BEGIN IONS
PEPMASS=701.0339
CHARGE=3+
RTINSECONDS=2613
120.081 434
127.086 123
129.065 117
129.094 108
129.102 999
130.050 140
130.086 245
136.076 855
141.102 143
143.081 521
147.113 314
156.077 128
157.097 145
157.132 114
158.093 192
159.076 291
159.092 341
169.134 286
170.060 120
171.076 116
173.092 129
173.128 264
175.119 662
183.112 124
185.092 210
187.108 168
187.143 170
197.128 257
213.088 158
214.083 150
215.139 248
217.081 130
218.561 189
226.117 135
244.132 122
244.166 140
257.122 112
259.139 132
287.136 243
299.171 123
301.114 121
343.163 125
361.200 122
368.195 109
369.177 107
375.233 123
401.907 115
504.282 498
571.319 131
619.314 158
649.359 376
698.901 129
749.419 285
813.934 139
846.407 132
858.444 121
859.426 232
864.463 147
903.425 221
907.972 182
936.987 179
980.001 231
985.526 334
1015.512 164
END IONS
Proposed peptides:
1. AASGSTETVGVRPVAVDEVTR [99%]
Modified residues: none
Mass error: -0.6 ppm
From protein: Lipoyl synthase, mitochondrial (NFIA_070700, A1D855)
Location: 395-415
Residues whose order the peaks leave open: S3-G4, G10-V11, P13-V16, V19-T20
Annotation: 175.12 is y1+ | 143.08 is b2+ | 504.28 is y4+ | 649.36 is y12++ | 985.53 is y9+ | 749.42 is y14++ | 287.14 is b4+ | 980.00 is y19++ | 158.09 is y1-NH3+ | 907.97 is y17++ | 1015.51 is y20++ | 619.31 is y5+ | 864.46 is y16++ | 813.93 is y15++ | 259.14 is y2-NH3+ | 571.32 is y10++ | 698.90 is y13++ | 375.23 is y3+ | 244.13 is y4-NH3++

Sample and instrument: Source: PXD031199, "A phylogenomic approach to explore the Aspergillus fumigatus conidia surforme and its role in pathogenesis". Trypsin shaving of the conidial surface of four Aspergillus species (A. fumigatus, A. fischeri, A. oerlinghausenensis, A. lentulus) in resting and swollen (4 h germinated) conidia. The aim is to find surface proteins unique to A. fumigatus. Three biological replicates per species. Experimental condition: material: conidial surface peptides (trypsin shaving); medium: potato dextrose agar. Digestion enzyme: trypsin. Instrument of acquisition: Q Exactive HF.